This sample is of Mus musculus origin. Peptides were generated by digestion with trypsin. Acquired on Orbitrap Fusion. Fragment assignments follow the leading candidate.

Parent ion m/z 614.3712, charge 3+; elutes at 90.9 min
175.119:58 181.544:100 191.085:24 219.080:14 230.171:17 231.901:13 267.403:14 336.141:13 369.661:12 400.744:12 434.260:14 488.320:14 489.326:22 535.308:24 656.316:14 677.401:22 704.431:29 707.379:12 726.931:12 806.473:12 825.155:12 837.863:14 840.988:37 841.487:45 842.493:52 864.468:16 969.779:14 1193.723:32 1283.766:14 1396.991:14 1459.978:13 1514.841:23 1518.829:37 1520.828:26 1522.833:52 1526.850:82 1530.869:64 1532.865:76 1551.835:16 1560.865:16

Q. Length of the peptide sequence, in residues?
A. The peptide is 11 residues long.

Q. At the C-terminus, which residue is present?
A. R = arginine.

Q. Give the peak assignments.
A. y1 +R = 175.119; y4 +VTL = 488.320; y6++ +GK[TMTpro] = 489.326; y8 +SE = 1193.723; y10++ +TI = 704.431; b1 +[TMTpro]-E = 434.260; b2 +T = 535.308; b5 +ISE = 864.468; b7++ +GK[TMTpro] = 677.401; b8++ +V = 726.931

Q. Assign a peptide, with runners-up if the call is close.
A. [TMTpro]-ETISEGK[TMTpro]VTLR (very high, 99%)

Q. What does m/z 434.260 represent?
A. That peak, m/z 434.260, is b1: the first residue (E), charge 1+.

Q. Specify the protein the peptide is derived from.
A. Myelin-oligodendrocyte glycoprotein (Mog, Q61885), residues 102 to 112.

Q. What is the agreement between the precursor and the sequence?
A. theoretical_mz=614.3711; error=+0.1 ppm.